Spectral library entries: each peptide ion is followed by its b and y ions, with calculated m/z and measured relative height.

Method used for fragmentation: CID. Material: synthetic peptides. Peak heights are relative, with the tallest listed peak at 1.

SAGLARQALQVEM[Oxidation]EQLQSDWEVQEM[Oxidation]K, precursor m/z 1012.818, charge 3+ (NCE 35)
294.148 | 0.020 = y2;
423.191 | 0.100 = y3;
498.783 | 0.020 = b10^2+;
548.317 | 0.010 = b11^2+;
551.249 | 0.310 = y4;
556.320 | 0.020 = b6;
612.838 | 0.030 = b12^2+;
648.282 | 0.020 = y10^2+;
650.318 | 0.230 = y5;
684.379 | 0.030 = b7;
686.356 | 0.030 = b13^2+;
704.824 | 0.030 = y11^2+;
750.877 | 0.070 = b14^2+;
755.416 | 0.070 = b8;
768.854 | 0.020 = y12^2+;
779.360 | 0.190 = y6;
814.907 | 0.260 = b15^2+;
833.375 | 0.020 = y13^2+;
868.500 | 0.140 = b9;
871.449 | 0.600 = b16^2+;
906.893 | 0.030 = y14^2+;
935.478 | 0.520 = b17^2+;
965.440 | 0.210 = y7;
971.414 | 0.100 = y15^2+;
978.994 | 0.280 = b18^2+;
996.559 | 0.150 = b10;
1036.507 | 0.170 = b19^2+;
1080.467 | 0.220 = y8;
1084.977 | 0.030 = y17^2+;
1095.627 | 0.220 = b11;
1129.547 | 0.270 = b20^2+;
1141.519 | 0.030 = y18^2+;
1167.499 | 0.520 = y9;
1177.038 | 0.030 = y19^2+;
1194.068 | 0.510 = b21^2+;
1224.670 | 0.090 = b12;
1243.603 | 1.000 = b22^2+;
1295.557 | 0.310 = y10;
1307.632 | 0.670 = b23^2+;
1354.636 | 0.030 = y22^2+;
1371.705 | 0.120 = b13;
1408.641 | 0.110 = y11;
1445.671 | 0.220 = b25^2+;
1500.748 | 0.050 = b14;
1536.700 | 0.020 = y12;
1628.806 | 0.040 = b15;
1665.742 | 0.010 = y13;
1741.890 | 0.030 = b16

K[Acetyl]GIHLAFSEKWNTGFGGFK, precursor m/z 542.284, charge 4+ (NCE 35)
171.113 | 0.010 = b3^2+;
204.616 | 0.030 = y4^2+;
228.134 | 0.060 = b2;
239.642 | 0.070 = b4^2+;
270.494 | 0.020 = b7^3+;
278.150 | 0.030 = y5^2+;
294.181 | 0.040 = y2;
296.184 | 0.360 = b5^2+;
299.504 | 0.030 = b8^3+;
306.661 | 0.010 = y6^2+;
331.703 | 0.700 = b6^2+;
341.218 | 0.090 = b3;
342.519 | 0.050 = b9^3+;
351.203 | 0.030 = y3;
357.184 | 0.040 = y7^2+;
381.198 | 0.040 = y10^3+;
385.217 | 0.020 = b10^3+;
405.237 | 0.140 = b7^2+;
408.224 | 0.240 = y4;
414.206 | 0.070 = y8^2+;
424.212 | 0.020 = y11^3+;
447.243 | 0.190 = b11^3+;
448.753 | 0.100 = b8^2+;
453.223 | 0.070 = y12^3+;
478.277 | 0.830 = b4;
485.258 | 0.100 = b12^3+;
502.245 | 0.170 = y13^3+;
507.246 | 0.200 = y9^2+;
513.274 | 0.360 = b9^2+;
518.940 | 0.130 = b13^3+;
555.293 | 0.190 = y5;
563.619 | 0.110 = y15^3+;
571.293 | 0.110 = y10^2+;
577.322 | 0.040 = b10^2+;
586.970 | 0.030 = b15^3+;
591.361 | 0.130 = b5;
605.977 | 0.070 = b16^3+;
609.306 | 0.130 = y16^3+;
612.314 | 0.350 = y6;
624.985 | 0.050 = b17^3+;
635.814 | 0.210 = y11^2+;
647.000 | 0.170 = y17^3+;
662.398 | 0.360 = b6;
666.007 | 0.280 = y18^3+;
670.362 | 0.250 = b11^2+;
674.007 | 0.110 = b18^3+;
679.330 | 0.480 = y12^2+;
713.362 | 0.140 = y7;
727.383 | 0.120 = b12^2+;
752.865 | 1.000 = y13^2+;
777.907 | 0.060 = b13^2+;
788.383 | 0.940 = y14^2+;
806.418 | 0.170 = b14^2+;
809.467 | 0.130 = b7;
827.405 | 0.090 = y8;
844.925 | 0.070 = y15^2+;
879.952 | 0.010 = b15^2+;
896.499 | 0.030 = b8;
913.455 | 0.020 = y16^2+;
936.973 | 0.040 = b17^2+;
1013.484 | 0.090 = y9;
1025.542 | 0.060 = b9

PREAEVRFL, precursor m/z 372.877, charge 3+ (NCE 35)
132.102 | 0.196 = y1;
192.106 | 0.107 = b3^2+;
227.624 | 0.393 = b4^2+;
254.161 | 0.161 = b2;
267.674 | 0.161 = y4^2+;
279.170 | 0.125 = y2;
292.145 | 0.875 = b5^2+;
332.195 | 0.018 = y5^2+;
341.680 | 0.161 = b6^2+;
383.204 | 0.125 = b3;
419.730 | 0.357 = b7^2+;
435.271 | 0.696 = y3;
454.241 | 0.286 = b4;
493.264 | 0.518 = b8^2+;
510.285 | 0.232 = y8^2+;
534.340 | 1.000 = y4;
583.283 | 0.375 = b5;
663.382 | 0.161 = y5

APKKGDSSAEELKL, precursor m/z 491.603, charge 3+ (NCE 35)
169.097 | 0.030 = b2;
187.144 | 0.030 = y3^2+;
213.147 | 0.010 = b4^2+;
251.665 | 0.020 = y4^2+;
260.197 | 0.090 = y2;
297.192 | 0.030 = b3;
299.171 | 0.090 = b6^2+;
316.187 | 0.110 = y5^2+;
342.687 | 0.070 = b7^2+;
351.705 | 0.020 = y6^2+;
373.281 | 0.190 = y3;
386.203 | 0.160 = b8^2+;
395.221 | 0.040 = y7^2+;
421.722 | 0.170 = b9^2+;
425.287 | 0.100 = b4;
438.737 | 0.110 = y8^2+;
482.309 | 0.910 = b5;
486.243 | 0.260 = b10^2+;
496.251 | 0.020 = y9^2+;
502.324 | 0.050 = y4;
524.761 | 0.060 = y10^2+;
550.765 | 0.440 = b11^2+;
588.809 | 0.140 = y11^2+;
597.336 | 0.080 = b6;
607.307 | 0.740 = b12^2+;
631.366 | 0.240 = y5;
652.856 | 1.000 = y12^2+;
671.354 | 0.640 = b13^2+;
684.367 | 0.070 = b7;
701.383 | 0.060 = y13^2+;
702.403 | 0.120 = y6;
771.400 | 0.060 = b8;
789.435 | 0.020 = y7;
842.437 | 0.020 = b9;
876.467 | 0.030 = y8;
1100.522 | 0.020 = b11;
1213.606 | 0.010 = b12

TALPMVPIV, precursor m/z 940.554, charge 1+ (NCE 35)
328.223 | 0.110 = y3;
383.229 | 0.030 = b4;
427.292 | 0.020 = y4;
514.269 | 0.040 = b5;
613.338 | 1.000 = b6;
655.385 | 0.230 = y6;
710.391 | 0.020 = b7;
768.469 | 0.080 = y7;
823.475 | 0.240 = b8

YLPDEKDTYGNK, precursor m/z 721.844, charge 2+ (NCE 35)
277.155 | 0.020 = b2;
477.730 | 0.040 = y8^2+;
582.288 | 0.030 = y5;
583.770 | 1.000 = y10^2+;
640.312 | 0.020 = y11^2+;
697.315 | 0.030 = y6;
825.410 | 0.030 = y7;
861.399 | 0.020 = b7;
954.453 | 0.050 = y8;
1069.480 | 0.010 = y9;
1166.532 | 0.200 = y10

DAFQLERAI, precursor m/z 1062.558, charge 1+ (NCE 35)
359.240 | 0.060 = y3;
462.198 | 0.010 = b4;
488.283 | 0.010 = y4;
575.282 | 0.030 = b5;
601.367 | 0.010 = y5;
704.325 | 0.020 = b6;
860.426 | 0.190 = b7;
876.494 | 0.020 = y7;
931.463 | 0.060 = b8;
947.531 | 1.000 = y8

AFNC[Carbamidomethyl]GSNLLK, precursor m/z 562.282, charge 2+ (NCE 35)
219.113 | 0.140 = b2;
260.197 | 0.090 = y2;
333.156 | 0.070 = b3;
373.281 | 0.040 = y3;
396.208 | 0.030 = y7^2+;
453.229 | 1.000 = y8^2+;
487.324 | 0.070 = y4;
493.186 | 0.120 = b4;
526.763 | 0.200 = y9^2+;
550.208 | 0.020 = b5;
574.356 | 0.080 = y5;
631.377 | 0.490 = y6;
637.240 | 0.020 = b6;
751.283 | 0.020 = b7;
791.408 | 0.430 = y7;
864.367 | 0.080 = b8;
905.451 | 0.790 = y8;
977.451 | 0.150 = b9

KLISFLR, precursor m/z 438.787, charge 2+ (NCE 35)
175.119 | 0.040 = y1;
242.186 | 0.080 = b2;
288.203 | 0.020 = y2;
355.270 | 0.070 = b3;
522.303 | 0.390 = y4;
635.388 | 1.000 = y5;
702.455 | 0.030 = b6;
748.472 | 0.880 = y6

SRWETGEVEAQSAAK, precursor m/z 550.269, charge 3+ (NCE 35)
218.150 | 0.050 = y2;
244.140 | 0.040 = b2;
252.642 | 0.020 = y5^2+;
288.161 | 0.060 = y6^2+;
289.187 | 0.040 = y3;
330.659 | 0.010 = b5^2+;
352.682 | 0.050 = y7^2+;
359.169 | 0.030 = b6^2+;
376.219 | 0.110 = y4;
402.217 | 0.170 = y8^2+;
423.691 | 0.140 = b7^2+;
430.220 | 0.010 = b3;
466.738 | 0.040 = y9^2+;
473.225 | 0.520 = b8^2+;
495.249 | 0.110 = y10^2+;
504.278 | 0.210 = y5;
537.746 | 1.000 = b9^2+;
559.262 | 0.040 = b4;
573.265 | 0.160 = b10^2+;
575.315 | 0.290 = y6;
610.294 | 0.040 = y12^2+;
637.294 | 0.110 = b11^2+;
660.310 | 0.070 = b5;
680.810 | 0.090 = b12^2+;
703.333 | 0.120 = y13^2+;
704.357 | 0.360 = y7;
716.329 | 0.160 = b13^2+;
717.331 | 0.080 = b6;
751.847 | 0.190 = b14^2+;
781.384 | 0.040 = y14^2+;
803.426 | 0.060 = y8;
846.374 | 0.130 = b7;
945.442 | 0.070 = b8

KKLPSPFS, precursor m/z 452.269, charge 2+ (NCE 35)
253.118 | 0.050 = y2;
257.197 | 0.060 = b2;
326.213 | 0.030 = b6^2+;
350.171 | 0.290 = y3;
370.281 | 0.300 = b3;
388.221 | 0.020 = y7^2+;
399.747 | 1.000 = b7^2+;
437.203 | 0.220 = y4;
467.334 | 0.030 = b4;
534.256 | 0.300 = y5;
554.366 | 0.100 = b5;
647.340 | 0.200 = y6;
651.419 | 0.030 = b6;
775.435 | 0.240 = y7;
798.487 | 0.050 = b7

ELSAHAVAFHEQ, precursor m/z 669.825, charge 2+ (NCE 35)
276.119 | 0.045 = y2;
354.687 | 0.015 = b7^2+;
390.206 | 0.045 = b8^2+;
401.203 | 0.030 = b4;
413.178 | 0.258 = y3;
469.728 | 0.242 = y8^2+;
505.246 | 0.136 = y9^2+;
532.270 | 0.242 = b10^2+;
538.262 | 0.227 = b5;
548.762 | 0.500 = y10^2+;
560.246 | 0.258 = y4;
596.791 | 1.000 = b11^2+;
605.304 | 0.348 = y11^2+;
609.299 | 0.258 = b6;
631.283 | 0.515 = y5;
708.367 | 0.227 = b7;
730.352 | 0.303 = y6;
779.405 | 0.197 = b8;
801.389 | 0.485 = y7;
926.473 | 0.242 = b9;
938.448 | 0.258 = y8;
1009.485 | 0.045 = y9;
1063.532 | 0.197 = b10;
1096.517 | 0.258 = y10;
1192.575 | 0.136 = b11

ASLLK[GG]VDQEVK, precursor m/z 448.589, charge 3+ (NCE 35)
147.113 | 0.050 = y1;
159.076 | 0.080 = b2;
246.181 | 0.090 = y2;
272.160 | 0.100 = b3;
309.658 | 0.080 = y5^2+;
314.195 | 0.110 = b5^2+;
359.193 | 0.220 = y6^2+;
363.729 | 0.070 = b6^2+;
375.224 | 0.040 = y3;
385.245 | 0.180 = b4;
421.243 | 0.180 = b7^2+;
480.261 | 0.530 = y7^2+;
485.272 | 0.050 = b8^2+;
503.282 | 0.190 = y4;
536.803 | 0.460 = y8^2+;
549.793 | 0.100 = b9^2+;
593.346 | 1.000 = y9^2+;
599.327 | 0.060 = b10^2+;
618.309 | 0.390 = y5;
627.382 | 0.130 = b5;
636.862 | 0.170 = y10^2+;
717.378 | 0.180 = y6;
726.451 | 0.040 = b6

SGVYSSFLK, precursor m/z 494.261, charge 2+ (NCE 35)
147.113 | 0.010 = y1;
244.129 | 0.200 = b3;
260.197 | 0.020 = y2;
407.265 | 0.110 = y3;
422.234 | 0.190 = y7^2+;
581.329 | 0.320 = y5;
728.325 | 0.020 = b7;
744.393 | 1.000 = y6;
841.409 | 0.050 = b8;
843.461 | 0.100 = y7;
900.483 | 0.020 = y8